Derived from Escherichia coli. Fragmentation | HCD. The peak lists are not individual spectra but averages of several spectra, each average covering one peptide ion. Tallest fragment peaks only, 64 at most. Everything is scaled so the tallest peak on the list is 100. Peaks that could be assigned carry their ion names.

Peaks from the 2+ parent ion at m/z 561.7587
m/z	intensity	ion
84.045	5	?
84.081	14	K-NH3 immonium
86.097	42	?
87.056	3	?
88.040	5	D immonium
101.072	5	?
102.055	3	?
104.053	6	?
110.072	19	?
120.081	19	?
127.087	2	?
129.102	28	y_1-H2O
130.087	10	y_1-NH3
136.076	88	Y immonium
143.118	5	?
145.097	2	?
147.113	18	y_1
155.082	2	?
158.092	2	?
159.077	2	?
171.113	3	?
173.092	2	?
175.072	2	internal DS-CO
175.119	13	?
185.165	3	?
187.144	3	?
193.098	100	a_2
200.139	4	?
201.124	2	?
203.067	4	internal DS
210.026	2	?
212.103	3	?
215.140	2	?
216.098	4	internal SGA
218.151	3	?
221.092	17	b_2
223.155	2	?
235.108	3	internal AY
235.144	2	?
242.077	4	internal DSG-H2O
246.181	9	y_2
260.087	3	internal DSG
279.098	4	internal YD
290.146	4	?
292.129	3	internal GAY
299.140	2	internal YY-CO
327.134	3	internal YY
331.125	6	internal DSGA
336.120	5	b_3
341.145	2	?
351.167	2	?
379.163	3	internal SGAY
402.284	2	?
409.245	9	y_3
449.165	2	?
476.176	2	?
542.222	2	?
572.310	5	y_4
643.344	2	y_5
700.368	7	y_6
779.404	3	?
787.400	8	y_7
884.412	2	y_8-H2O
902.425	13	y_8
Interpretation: GYDSGAYYVK, 99%
Formula: C52H71N11O17 | Order not shown by the fragments: G1-Y2